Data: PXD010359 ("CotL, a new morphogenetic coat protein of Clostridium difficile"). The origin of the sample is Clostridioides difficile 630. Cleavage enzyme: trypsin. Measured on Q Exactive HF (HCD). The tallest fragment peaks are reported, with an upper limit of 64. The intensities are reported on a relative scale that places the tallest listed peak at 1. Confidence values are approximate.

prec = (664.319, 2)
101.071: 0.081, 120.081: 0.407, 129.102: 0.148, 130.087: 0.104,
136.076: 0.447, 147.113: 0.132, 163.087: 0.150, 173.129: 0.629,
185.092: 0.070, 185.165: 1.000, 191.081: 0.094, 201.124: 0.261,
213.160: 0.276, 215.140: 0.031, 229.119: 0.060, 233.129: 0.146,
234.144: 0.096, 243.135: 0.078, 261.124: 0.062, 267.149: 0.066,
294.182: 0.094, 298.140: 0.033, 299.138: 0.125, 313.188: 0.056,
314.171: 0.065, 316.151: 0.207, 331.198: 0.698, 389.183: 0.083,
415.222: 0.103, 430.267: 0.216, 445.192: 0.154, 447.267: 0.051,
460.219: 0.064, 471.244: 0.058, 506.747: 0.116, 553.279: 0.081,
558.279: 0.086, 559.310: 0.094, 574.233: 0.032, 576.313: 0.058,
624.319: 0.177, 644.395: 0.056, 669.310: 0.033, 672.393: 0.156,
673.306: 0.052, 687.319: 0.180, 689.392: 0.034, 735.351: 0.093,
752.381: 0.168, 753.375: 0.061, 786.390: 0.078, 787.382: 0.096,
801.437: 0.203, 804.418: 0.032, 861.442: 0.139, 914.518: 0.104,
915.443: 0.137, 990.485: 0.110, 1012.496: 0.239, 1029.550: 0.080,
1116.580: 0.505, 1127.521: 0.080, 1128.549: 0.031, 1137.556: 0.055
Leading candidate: SLDPYQAMQFK
Confidence: 99%
Mods: none
Monoisotopic mass: 1326.6278 Da
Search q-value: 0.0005
Measured neutral mass: 1326.623 Da
Stretches of unproven order: S1-L2, M8-Q9
Marked peaks:
101.071: 0.081 "imm. Q", 120.081: 0.407 "imm. F", 129.102: 0.148 "y1-H2O+", 130.087: 0.104 "y1-NH3+",
136.076: 0.447 "imm. Y", 147.113: 0.132 "y1+", 163.087: 0.150 "none", 173.129: 0.629 "a2+",
185.092: 0.070 "none", 185.165: 1.000 "none", 191.081: 0.094 "none", 201.124: 0.261 "b2+",
213.160: 0.276 "none", 215.140: 0.031 "none", 229.119: 0.060 "none", 233.129: 0.146 "none",
234.144: 0.096 "none", 243.135: 0.078 "none", 261.124: 0.062 "none", 267.149: 0.066 "none",
294.182: 0.094 "y2+", 298.140: 0.033 "b3-H2O+", 299.138: 0.125 "none", 313.188: 0.056 "none",
314.171: 0.065 "none", 316.151: 0.207 "b3+", 331.198: 0.698 "none", 389.183: 0.083 "internal PYQ",
415.222: 0.103 "none", 430.267: 0.216 "none", 445.192: 0.154 "none", 447.267: 0.051 "none",
460.219: 0.064 "internal PYQA", 471.244: 0.058 "none", 506.747: 0.116 "y8++", 553.279: 0.081 "y4+",
558.279: 0.086 "none", 559.310: 0.094 "none", 574.233: 0.032 "none", 576.313: 0.058 "none",
624.319: 0.177 "y5+", 644.395: 0.056 "none", 669.310: 0.033 "none", 672.393: 0.156 "none",
673.306: 0.052 "none", 687.319: 0.180 "none", 689.392: 0.034 "none", 735.351: 0.093 "y6-NH3+",
752.381: 0.168 "y6+", 753.375: 0.061 "none", 786.390: 0.078 "none", 787.382: 0.096 "none",
801.437: 0.203 "none", 804.418: 0.032 "none", 861.442: 0.139 "none", 914.518: 0.104 "none",
915.443: 0.137 "y7+", 990.485: 0.110 "none", 1012.496: 0.239 "y8+", 1029.550: 0.080 "none",
1116.580: 0.505 "none", 1127.521: 0.080 "y9+", 1128.549: 0.031 "none", 1137.556: 0.055 "none"
Looks chimeric with: VISDIEIEVPSK, charge 2, m/z 664.87; its peaks: b2+ 213.16, y2+ 234.14, y3+ 331.20, b4+ 415.22, y4+ 430.27, y5+ 559.31, y6+ 672.39, y7+ 801.44, y8+ 914.52, y9+ 1029.55, y10+ 1116.58